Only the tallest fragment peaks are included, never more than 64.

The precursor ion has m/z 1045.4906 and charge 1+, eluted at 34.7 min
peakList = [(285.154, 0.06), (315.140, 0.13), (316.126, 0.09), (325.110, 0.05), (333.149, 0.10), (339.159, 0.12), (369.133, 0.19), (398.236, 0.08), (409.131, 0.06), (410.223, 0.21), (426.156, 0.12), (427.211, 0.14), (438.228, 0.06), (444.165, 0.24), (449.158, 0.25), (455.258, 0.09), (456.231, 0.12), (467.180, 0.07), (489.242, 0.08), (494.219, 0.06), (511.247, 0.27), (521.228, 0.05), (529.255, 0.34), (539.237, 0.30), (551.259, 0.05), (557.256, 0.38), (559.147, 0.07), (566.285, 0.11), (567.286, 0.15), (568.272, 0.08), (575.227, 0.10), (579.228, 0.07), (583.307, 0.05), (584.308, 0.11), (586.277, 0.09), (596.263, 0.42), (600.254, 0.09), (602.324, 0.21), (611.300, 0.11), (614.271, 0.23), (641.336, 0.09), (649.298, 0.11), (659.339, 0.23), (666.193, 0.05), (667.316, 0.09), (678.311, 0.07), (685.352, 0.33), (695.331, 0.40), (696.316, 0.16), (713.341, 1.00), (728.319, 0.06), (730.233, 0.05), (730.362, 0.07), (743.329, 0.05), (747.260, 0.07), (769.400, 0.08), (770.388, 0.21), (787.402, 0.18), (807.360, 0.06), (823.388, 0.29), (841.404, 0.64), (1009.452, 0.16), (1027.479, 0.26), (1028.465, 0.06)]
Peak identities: 333.149 is y(2) +QW, 489.242 is y(4) +GV, 602.324 is y(5) +I, 659.339 is y(6) +G, 787.402 is y(7) +Q, 444.165 is b(4), 557.256 is b(5) +I, 614.271 is b(6) +G, 713.341 is b(7) +V, 841.404 is b(8) +Q, 315.140 is y(2)-H2O, 770.388 is y(7)-NH3, 426.156 is b(4)-H2O, 539.237 is b(5)-H2O, 596.263 is b(6)-H2O, 695.331 is b(7)-H2O, 696.316 is b(7)-NH3, 823.388 is b(8)-H2O, 529.255 is a(5), 586.277 is a(6), 685.352 is a(7), 1027.479 is p-H2O, 1028.465 is p-NH3, 285.154 is GVQ internal, 398.236 is IGVQ internal
Top hit: EEQGIGVQW (secure, 99%)
Molecular formula: C46H68N12O16 | Calculated monoisotopic mass: 1044.4876 Da | From protein: Phospholipid-transporting ATPase ABCA1 (ABCA1, O95477) | Protein positions: 798-806 | Measured neutral mass: 1044.483 Da | Residues the ladder does not order: none

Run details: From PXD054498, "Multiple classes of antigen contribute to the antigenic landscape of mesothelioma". Source species: Homo sapiens. Sample conditions: material: pleural effusion cells; clinical group: epithelioid malignant pleural mesothelioma; extract: HLA class I peptides (W6/32 immunoprecipitation). The peptides were not produced by a protease digestion step. Measured on Bruker Daltonics timsTOF series.